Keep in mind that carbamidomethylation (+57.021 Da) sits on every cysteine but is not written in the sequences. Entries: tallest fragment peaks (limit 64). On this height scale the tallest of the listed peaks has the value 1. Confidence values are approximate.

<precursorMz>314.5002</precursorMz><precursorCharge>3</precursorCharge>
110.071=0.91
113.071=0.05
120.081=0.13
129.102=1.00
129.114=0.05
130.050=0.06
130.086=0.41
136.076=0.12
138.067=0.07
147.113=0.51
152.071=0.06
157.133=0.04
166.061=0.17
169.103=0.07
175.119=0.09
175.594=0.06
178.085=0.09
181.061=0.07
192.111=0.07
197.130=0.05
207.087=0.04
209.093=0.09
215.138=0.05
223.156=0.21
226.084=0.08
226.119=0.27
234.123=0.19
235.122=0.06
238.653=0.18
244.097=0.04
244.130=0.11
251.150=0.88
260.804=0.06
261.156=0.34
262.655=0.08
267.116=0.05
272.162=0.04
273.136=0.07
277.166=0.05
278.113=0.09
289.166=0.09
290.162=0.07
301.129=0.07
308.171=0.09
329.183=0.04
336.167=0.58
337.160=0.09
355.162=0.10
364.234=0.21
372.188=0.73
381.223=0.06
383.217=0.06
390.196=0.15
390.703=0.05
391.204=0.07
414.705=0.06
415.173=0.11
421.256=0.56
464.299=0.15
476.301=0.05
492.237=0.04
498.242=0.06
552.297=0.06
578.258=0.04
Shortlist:
1. LHIGMENK (confidence 99%)
Chemical formula: C40H68N12O12S
Precursor error: -1.3 ppm
Share of listed intensity explained: 59%
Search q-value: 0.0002
Observed mass: 940.479 Da
Residues whose order the peaks leave open: none
Labelled peaks: H immonium 110.07, y1-H2O 129.10, y1-NH3 130.09, y1 147.11, a2 223.16, y2-NH3 244.13, b2 251.15, y2 261.16, internal HIG 308.17, b3 364.23, y3-H2O 372.19, y3 390.20, y7^2+ 414.71, b4 421.26, b5 552.30, y5 578.26

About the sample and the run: Organisms in this study: Homo sapiens and Mus musculus. Experimental condition: strain: C57BL/6; material: cerebellum; genotype: Sacs knockout; extract: whole tissue lysate (8 M urea); method: Orbitrap Exploris 480. The proteins were cleaved with trypsin. The peptide ions were fragmented by HCD.